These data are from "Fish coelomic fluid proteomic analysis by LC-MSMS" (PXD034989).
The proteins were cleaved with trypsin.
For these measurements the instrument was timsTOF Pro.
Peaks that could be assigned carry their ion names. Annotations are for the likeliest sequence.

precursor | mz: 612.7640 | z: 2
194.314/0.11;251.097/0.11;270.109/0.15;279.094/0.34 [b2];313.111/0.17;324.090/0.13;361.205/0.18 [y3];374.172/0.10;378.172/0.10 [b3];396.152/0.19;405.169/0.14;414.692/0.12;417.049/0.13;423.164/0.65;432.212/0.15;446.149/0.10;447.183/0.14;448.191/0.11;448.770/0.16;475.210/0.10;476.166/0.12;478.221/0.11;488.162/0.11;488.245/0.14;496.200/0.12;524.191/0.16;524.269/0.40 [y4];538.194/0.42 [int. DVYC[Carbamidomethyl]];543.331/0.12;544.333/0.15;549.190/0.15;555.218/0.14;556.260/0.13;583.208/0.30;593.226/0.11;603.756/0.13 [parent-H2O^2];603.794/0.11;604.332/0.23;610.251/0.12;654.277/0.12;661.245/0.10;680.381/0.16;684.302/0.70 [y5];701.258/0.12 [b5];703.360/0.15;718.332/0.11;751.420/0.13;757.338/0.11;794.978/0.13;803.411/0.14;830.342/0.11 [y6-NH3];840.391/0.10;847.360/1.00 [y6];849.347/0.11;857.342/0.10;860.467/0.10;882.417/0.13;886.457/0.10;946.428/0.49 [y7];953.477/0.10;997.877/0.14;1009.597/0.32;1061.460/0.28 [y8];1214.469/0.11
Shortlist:
- YDVYC[Carbamidomethyl]YVDK (99%)
Mods: carbamidomethylation on C5
Chemical formula: C56H77N11O18S
Calculated monoisotopic mass: 1223.5169 Da
Intensity explained: 36%
Bonds covered: 6 of 8
Neutral mass: 1223.513 Da
Residues whose order the peaks leave open: V7-K9